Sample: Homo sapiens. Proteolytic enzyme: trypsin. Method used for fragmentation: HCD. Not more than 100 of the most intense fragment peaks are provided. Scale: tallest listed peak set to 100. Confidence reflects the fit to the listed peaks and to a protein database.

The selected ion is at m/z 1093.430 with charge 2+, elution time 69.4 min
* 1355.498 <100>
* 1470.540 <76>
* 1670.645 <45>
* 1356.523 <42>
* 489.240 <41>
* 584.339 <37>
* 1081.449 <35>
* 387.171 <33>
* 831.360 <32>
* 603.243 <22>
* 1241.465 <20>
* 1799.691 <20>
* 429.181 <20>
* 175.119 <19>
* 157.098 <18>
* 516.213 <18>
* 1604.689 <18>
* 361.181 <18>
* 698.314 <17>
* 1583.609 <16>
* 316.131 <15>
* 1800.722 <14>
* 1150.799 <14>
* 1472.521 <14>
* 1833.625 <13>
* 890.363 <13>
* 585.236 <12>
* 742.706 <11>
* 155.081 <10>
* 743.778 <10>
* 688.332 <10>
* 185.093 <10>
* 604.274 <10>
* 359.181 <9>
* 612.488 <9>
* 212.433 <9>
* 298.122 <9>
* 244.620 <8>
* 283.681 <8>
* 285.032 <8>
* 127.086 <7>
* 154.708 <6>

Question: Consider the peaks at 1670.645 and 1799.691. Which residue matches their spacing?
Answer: Observed 129.046, residue mass 129.043, matched to glutamate (E).

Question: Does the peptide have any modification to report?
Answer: Yes, report carbamidomethylation on C11.

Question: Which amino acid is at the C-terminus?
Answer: The residue is arginine (R).

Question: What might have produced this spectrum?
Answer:
- SPMAESLDGGC[+57.0215]SSSSEDQGER - 0.90

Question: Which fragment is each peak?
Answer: a2 at 157.098; y1 at 175.119; b2 at 185.093; b3-H2O at 298.122; b3 at 316.131; y3 at 361.181; b4 at 387.171; internal PMAE at 429.181; y4 at 489.240; b5 at 516.213; b6-H2O at 585.236; b6 at 603.243; y5 at 604.274; b7-H2O at 698.314; b8 at 831.360; y8-NH3 at 890.363; y10 at 1081.449; y11 at 1241.465; y13 at 1355.498; y14 at 1470.540; y15 at 1583.609; y16 at 1670.645; y17 at 1799.691

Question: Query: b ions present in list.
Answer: b2, b3, b4, b5, b6 and b8.

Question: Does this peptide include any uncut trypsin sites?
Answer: Zero.

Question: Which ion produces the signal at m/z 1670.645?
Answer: That's y16 at m/z 1670.645, in other words the last 16 residues (SLDGGCSSSSEDQGER), charge 1+.